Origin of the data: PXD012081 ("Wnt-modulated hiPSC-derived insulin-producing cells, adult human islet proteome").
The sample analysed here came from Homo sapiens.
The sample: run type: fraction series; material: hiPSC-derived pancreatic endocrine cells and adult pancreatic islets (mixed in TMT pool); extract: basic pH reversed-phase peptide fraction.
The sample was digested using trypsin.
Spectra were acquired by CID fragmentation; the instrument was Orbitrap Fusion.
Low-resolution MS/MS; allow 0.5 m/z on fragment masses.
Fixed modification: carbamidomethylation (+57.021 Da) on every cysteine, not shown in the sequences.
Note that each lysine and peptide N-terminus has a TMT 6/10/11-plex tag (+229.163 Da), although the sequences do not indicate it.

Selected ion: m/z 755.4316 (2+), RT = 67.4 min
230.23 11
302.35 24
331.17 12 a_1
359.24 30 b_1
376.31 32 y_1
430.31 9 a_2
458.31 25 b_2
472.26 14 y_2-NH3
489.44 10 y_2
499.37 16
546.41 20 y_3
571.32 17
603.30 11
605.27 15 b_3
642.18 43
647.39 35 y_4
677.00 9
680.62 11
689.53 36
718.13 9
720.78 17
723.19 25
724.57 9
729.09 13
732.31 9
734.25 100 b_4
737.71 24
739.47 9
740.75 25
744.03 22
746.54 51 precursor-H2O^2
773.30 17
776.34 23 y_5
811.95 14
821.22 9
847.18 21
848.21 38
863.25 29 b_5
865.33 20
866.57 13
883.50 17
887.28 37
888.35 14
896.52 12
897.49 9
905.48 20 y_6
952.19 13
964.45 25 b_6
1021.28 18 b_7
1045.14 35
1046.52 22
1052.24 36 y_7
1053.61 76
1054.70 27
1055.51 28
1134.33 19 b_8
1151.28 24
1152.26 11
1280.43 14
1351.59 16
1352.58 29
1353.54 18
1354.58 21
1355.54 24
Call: EVFEETGIK, probability 99%
Precursor mass error: -0.4 ppm; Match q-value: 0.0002; Protein: Nucleoside diphosphate-linked moiety X motif 6 (NUDT6, P53370); Residues: 191-199; Protein's organism: Homo sapiens; Measured neutral mass: 1508.849 Da; Order not fixed by the main ion series: none